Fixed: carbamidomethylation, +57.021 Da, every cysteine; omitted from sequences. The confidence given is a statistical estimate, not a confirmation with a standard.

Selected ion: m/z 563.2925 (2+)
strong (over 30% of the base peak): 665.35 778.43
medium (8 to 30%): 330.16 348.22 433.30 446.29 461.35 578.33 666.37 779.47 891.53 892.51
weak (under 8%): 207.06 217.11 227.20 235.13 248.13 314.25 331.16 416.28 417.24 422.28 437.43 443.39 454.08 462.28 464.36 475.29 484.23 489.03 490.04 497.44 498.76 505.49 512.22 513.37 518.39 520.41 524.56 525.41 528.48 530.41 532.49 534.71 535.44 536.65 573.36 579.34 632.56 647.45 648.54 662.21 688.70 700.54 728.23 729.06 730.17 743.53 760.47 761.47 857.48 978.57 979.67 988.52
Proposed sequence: FSILSNSETK
Confidence: 0.99
PTMs: none
Mass error: -0.8 ppm
Backbone bonds with an ion: 7 of 9
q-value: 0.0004
Neutral mass: 1124.570 Da
Cleavage: one end was not made by the enzyme
Order not shown by the fragments: S7-E8, T9-K10
Ions assigned:
a2	207.06
b2-18	217.11
b2	235.13
y2	248.13
b3-18	330.16
b3	348.22
a4	433.30
b4-18	443.39
y4-18 or y8(2+)	446.29
b4	461.35
b4 isotope	462.28
y4	464.36
b5-18	530.41
y5	578.33
y5 isotope	579.34
y6	665.35
y6 isotope	666.37
y7-18	760.47
y7	778.43
y7 isotope	779.47
y8	891.53
y8 isotope	892.51
y9	978.57
y9 isotope	979.67

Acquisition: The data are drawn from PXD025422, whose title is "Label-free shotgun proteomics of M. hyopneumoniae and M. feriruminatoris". Organisms in this study: Mesomycoplasma hyopneumoniae 232 and Mycoplasma feriruminatoris. Experimental condition: strain: 232; material: cells; medium: Hayflick medium without glucose with 0.5% sodium pyruvate; time: 48 h growth. The sample was digested using trypsin. The mass spectrometer used was LTQ Orbitrap Velos, with CID as the fragmentation method. MS2 resolution: low (0.5 m/z tolerance).